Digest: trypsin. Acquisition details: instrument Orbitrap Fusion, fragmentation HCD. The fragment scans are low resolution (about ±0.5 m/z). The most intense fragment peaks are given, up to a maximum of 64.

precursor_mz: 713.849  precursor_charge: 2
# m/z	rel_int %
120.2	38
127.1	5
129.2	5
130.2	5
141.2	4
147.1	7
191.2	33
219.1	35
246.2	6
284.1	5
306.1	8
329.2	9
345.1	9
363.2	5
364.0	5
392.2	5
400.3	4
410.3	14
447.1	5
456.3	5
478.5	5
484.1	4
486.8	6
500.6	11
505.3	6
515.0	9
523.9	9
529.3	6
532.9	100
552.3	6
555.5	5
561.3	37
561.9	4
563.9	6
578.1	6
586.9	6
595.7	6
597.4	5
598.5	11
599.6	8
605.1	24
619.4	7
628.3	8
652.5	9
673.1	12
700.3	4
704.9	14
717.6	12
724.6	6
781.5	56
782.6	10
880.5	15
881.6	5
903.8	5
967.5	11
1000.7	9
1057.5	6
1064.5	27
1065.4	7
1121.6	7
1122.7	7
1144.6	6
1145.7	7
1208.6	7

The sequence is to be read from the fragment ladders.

A precursor at m/z 713.849 with charge 2+ means a neutral mass of 1425.683 Da.

y ions read from the C-terminal end; the starting point is water plus a proton (19.018):
y1 147.1: +128.1 = K/Q
y2 246.2: +99.1 = V
y? 505.3: +259.1 = perhaps C(+57.02) + V, or K/Q + M (order unknown)
y? 652.5: +147.2 = possibly F, or M(+15.99)
y? 781.5: +129.0 = E
y? 880.5: +99.0 = V
y? 967.5: +87.0 = S
y? 1064.5: +97.0 = P
y? 1121.6: +57.1 = G
y? 1208.6: +87.0 = S
What remains between the final y ion and the whole peptide (MH+)? 218.1 = perhaps A + F, or A + M(+15.99), or M + S (order unknown)

Reading from the N-terminal end, the b series starts at a proton (1.007):
b2 219.1: +218.1 = perhaps A + F, or A + M(+15.99), or M + S (order unknown)
b3 306.1: +87.0 = S
b4 363.2: +57.1 = G

Reading, N- to C-terminus: <218.1>SGPSVE<147.2><259.1>V(K/Q) (unresolved stretches are given as masses).

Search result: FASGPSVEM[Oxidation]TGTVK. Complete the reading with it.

- FA: calculated 218.106, observed 218.1
- M[Oxidation]: calculated 147.035, observed 147.2
- TGT: calculated 259.117, observed 259.1
Calculated mass 1425.681 Da; observed 1425.683 Da.

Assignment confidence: very strong, 99%
Peak assignments: 532.9 is y10^2+, 781.5 is y7, 561.3 is y11^2+, 219.1 is b2, 191.2 is a2, 1064.5 is y10, 605.1 is y12^2+, 880.5 is y8, 704.9 is precursor-H2O^2+, 967.5 is y9, 782.6 is y7 13C, 652.5 is y6, 329.2 is y3-H2O, 345.1 is b4-H2O, 523.9 is y10-H2O^2+, 306.1 is b3, 628.3 is b7-H2O, 147.1 is y1, 1121.6 is y11, 1208.6 is y12, 1065.4 is y10 13C, 529.3 is b6-H2O, 505.3 is y5, 246.2 is y2, 129.2 is y1-H2O, 363.2 is b4, 881.6 is y8 13C